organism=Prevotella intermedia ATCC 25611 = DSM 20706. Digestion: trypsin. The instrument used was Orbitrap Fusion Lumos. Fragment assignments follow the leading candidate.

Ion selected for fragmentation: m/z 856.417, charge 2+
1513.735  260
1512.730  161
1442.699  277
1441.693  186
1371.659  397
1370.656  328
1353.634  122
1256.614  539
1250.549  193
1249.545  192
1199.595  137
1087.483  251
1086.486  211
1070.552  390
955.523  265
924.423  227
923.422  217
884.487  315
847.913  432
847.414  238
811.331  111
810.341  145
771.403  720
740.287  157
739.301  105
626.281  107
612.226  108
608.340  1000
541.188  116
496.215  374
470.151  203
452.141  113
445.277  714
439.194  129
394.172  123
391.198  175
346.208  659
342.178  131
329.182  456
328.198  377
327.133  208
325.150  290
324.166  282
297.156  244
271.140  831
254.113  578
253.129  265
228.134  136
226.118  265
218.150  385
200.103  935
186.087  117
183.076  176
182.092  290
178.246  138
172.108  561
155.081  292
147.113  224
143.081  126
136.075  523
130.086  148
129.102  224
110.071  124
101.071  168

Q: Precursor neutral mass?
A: 1710.819 Da, found by subtracting 1.00728 from the m/z and multiplying the difference by 2.

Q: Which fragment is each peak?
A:
147.113	y1
218.150	y2
346.208	y3
445.277	y4
608.340	y5
771.403	y6
884.487	y7
955.523	y8
1070.552	y9
1199.595	y10
1256.614	y11
1370.656	y12
1441.693	y13
1512.730	y14
200.103	b2
271.140	b3
342.178	b4
129.102	y1-H2O
130.086	y1-NH3
328.198	y3-H2O
329.182	y3-NH3
1353.634	y12-NH3
182.092	b2-H2O
183.076	b2-NH3
253.129	b3-H2O
254.113	b3-NH3
324.166	b4-H2O
325.150	b4-NH3
439.194	b5-NH3
496.215	b6-NH3
739.301	b8-H2O
740.287	b8-NH3
810.341	b9-H2O
923.422	b10-H2O
1086.486	b11-H2O
1249.545	b12-H2O
101.071	a1
172.108	a2
847.414	parent-H2O(2+)
143.081	int AA
186.087	int AN
228.134	int VQ
327.133	int YY
391.198	int YVQ
136.075	imm Y
847.913	parent-H2O(2+) isotope
924.423	b10-H2O isotope
1087.483	b11-H2O isotope
1250.549	b12-H2O isotope
1371.659	y12 isotope
1442.699	y13 isotope
1513.735	y14 isotope

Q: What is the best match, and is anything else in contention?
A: QAAANGQ(+0.98)DALYYVQAK (99%)

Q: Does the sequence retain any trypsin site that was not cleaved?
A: No missed cleavages.

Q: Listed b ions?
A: b2, b3 and b4.

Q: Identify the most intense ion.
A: The m/z 608.340 peak is y5, meaning the last 5 residues (YVQAK), charge 1+.